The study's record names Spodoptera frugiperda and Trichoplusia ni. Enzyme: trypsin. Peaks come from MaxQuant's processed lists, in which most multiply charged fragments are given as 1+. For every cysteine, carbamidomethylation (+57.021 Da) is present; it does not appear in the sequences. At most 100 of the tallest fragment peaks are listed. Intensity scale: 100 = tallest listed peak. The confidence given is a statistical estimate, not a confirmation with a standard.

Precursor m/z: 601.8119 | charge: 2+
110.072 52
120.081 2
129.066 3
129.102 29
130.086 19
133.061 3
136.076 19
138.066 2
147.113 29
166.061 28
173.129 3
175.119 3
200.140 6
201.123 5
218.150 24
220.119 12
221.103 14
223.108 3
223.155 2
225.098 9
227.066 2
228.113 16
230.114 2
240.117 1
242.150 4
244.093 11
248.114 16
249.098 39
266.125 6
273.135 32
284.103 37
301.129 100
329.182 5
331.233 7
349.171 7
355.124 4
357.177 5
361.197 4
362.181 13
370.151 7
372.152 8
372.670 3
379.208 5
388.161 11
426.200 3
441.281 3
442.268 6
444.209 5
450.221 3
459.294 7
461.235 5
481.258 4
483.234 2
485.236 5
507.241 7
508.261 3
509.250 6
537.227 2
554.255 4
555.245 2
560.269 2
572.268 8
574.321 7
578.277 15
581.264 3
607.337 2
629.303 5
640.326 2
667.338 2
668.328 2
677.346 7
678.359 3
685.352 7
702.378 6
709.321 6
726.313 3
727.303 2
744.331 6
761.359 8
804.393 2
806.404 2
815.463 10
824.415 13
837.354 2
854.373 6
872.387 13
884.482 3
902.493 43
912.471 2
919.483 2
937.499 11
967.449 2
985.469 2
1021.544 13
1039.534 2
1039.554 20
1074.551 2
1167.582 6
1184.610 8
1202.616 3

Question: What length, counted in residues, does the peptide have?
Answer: The peptide is 10 residues long.

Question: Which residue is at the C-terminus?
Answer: K, lysine.

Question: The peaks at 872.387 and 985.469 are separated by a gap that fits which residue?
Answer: Delta = 113.082; match: leucine or isoleucine (L/I) (residue mass 113.084).

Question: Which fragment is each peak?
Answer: 147.113 is y1, 218.150 is y2, 331.233 is y3, 459.294 is y4, 574.321 is y5, 702.378 is y6, 815.463 is y7, 902.493 is y8, 1039.554 is y9, 301.129 is b2, 388.161 is b3, 629.303 is b5, 744.331 is b6, 372.670 is b6(2+), 872.387 is b7, 985.469 is b8, 129.102 is y1-H2O, 130.086 is y1-NH3, 200.140 is y2-H2O, 201.123 is y2-NH3, 441.281 is y4-H2O, 442.268 is y4-NH3, 685.352 is y6-NH3, 884.482 is y8-H2O, 1021.544 is y9-H2O, 370.151 is b3-H2O, 483.234 is b4-H2O, 727.303 is b6-NH3, 854.373 is b7-H2O, 273.135 is a2, 1202.616 is precursor, 225.098 is int. HS, 242.150 is int. LQ, 244.093 is int. QD, 329.182 is int. SLQ, 357.177 is int. LQD, 372.152 is int. QDQ, 444.209 is int. SLQD, 485.236 is int. LQDQ, 110.072 is imm(H), 136.076 is imm(Y)

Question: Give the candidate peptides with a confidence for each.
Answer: YHSLQDQIAK - 0.99

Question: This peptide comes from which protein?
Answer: Transcription elongation factor SPT6 (LOC126911992, A0A9R0F0C7, Spodoptera frugiperda), residues 941 to 950; the same sequence is also encoded elsewhere (other genes: 1).

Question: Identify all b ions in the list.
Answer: b2, b3, b5, b6, b7 and b8.

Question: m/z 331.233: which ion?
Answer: Ion y3 is the peak at m/z 331.233: the last 3 residues (IAK), charge 1+.

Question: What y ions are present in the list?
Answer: y1, y2, y3, y4, y5, y6, y7, y8 and y9.